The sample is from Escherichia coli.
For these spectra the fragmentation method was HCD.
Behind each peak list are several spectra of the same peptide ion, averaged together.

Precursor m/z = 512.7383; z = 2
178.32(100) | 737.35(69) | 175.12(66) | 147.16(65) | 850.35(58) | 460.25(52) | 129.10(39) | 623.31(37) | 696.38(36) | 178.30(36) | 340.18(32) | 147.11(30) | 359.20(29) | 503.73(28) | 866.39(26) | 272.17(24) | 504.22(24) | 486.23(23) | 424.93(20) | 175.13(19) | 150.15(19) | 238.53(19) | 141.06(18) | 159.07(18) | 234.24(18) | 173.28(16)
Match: ASENYTSPR
Est. probability: 0.99
Chemical formula: C42H65N13O17; Calculated monoisotopic mass: 1023.4621 Da; Share of listed intensity explained: 49%; Bond coverage: 7 of 8; Source protein: Serine hydroxymethyltransferase (glyA, P0A825); Residues: 34-42
Matched peaks:
737.35,y6+
175.12,y1+
850.35,b8+
460.25,y4+
623.31,y5+
359.20,y3+
503.73,p-H2O++
866.39,y7+
272.17,y2+
504.22,p-NH3++
141.06,b2-H2O+
159.07,b2+